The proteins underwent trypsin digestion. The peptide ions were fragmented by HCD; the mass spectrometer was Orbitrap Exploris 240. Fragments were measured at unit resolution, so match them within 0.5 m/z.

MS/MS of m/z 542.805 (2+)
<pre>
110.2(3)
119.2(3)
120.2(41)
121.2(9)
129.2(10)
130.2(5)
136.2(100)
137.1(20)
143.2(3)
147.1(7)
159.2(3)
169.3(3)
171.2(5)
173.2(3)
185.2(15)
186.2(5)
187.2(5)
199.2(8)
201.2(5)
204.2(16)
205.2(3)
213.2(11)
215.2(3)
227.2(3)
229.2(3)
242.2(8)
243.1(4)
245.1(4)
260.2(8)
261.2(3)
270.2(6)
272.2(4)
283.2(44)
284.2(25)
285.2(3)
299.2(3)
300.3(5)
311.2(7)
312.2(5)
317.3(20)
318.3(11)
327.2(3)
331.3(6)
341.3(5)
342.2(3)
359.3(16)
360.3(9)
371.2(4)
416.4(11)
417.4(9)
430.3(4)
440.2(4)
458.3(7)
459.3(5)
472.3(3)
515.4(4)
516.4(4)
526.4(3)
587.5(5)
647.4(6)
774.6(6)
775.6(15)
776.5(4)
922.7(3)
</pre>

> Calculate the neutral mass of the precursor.
The expression (m/z − 1.00728) × 2 evaluates to 1083.595 Da.

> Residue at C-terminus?
Lysine (K)

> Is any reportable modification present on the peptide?
Nope.

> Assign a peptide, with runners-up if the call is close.
YFSTAVVLGK - 0.99

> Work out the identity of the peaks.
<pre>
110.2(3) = ?
119.2(3) = ?
120.2(41) = imm F
121.2(9) = ?
129.2(10) = y1-H2O
130.2(5) = ?
136.2(100) = ?
137.1(20) = ?
143.2(3) = ?
147.1(7) = y1
159.2(3) = ?
169.3(3) = ?
171.2(5) = ?
173.2(3) = ?
185.2(15) = ?
186.2(5) = ?
187.2(5) = ?
199.2(8) = ?
201.2(5) = ?
204.2(16) = y2
205.2(3) = ?
213.2(11) = ?
215.2(3) = ?
227.2(3) = ?
229.2(3) = ?
242.2(8) = ?
243.1(4) = ?
245.1(4) = ?
260.2(8) = ?
261.2(3) = ?
270.2(6) = ?
272.2(4) = ?
283.2(44) = a2
284.2(25) = ?
285.2(3) = ?
299.2(3) = ?
300.3(5) = y3-NH3
311.2(7) = b2
312.2(5) = ?
317.3(20) = y3
318.3(11) = ?
327.2(3) = ?
331.3(6) = ?
341.3(5) = ?
342.2(3) = ?
359.3(16) = ?
360.3(9) = ?
371.2(4) = ?
416.4(11) = y4
417.4(9) = ?
430.3(4) = ?
440.2(4) = ?
458.3(7) = ?
459.3(5) = ?
472.3(3) = ?
515.4(4) = y5
516.4(4) = ?
526.4(3) = ?
587.5(5) = ?
647.4(6) = ?
774.6(6) = y8
775.6(15) = ?
776.5(4) = ?
922.7(3) = ?
</pre>